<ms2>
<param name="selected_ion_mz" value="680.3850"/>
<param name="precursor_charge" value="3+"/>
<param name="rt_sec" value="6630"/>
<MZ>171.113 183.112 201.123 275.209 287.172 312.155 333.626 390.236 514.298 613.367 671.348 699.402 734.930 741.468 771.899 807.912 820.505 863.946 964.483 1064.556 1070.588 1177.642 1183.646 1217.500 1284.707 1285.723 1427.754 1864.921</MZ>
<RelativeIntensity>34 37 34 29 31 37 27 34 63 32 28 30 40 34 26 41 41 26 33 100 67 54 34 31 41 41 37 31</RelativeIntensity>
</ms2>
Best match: LSEIQALTLAEEKVPLER, almost certain, 99%
Elemental formula: C90H155N23O30; Theoretical neutral mass: 2038.1310 Da; Explained intensity: 41%; Cleavages seen: 9 of 17; From protein: Protein arginine methyltransferase NDUFAF7, mitochondrial (Ndufaf7, Q9CWG8); Residues: 156-173; Species: Mus musculus; Order not shown by the fragments: L1-S2, E3-Q5, A10-E12, P15-R18
Assignments: y9 = 1070.588, y4 = 514.298, y11 = 1284.707, y13++ = 734.930, b3-H2O = 312.155, b2-H2O = 183.112, y6 = 741.468, b2 = 201.123, y10 = 1183.646, y5 = 613.367, y12++ = 699.402

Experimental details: The sample is from Mus musculus. Digestion: trypsin. These are HCD spectra acquired on Orbitrap Exploris 480.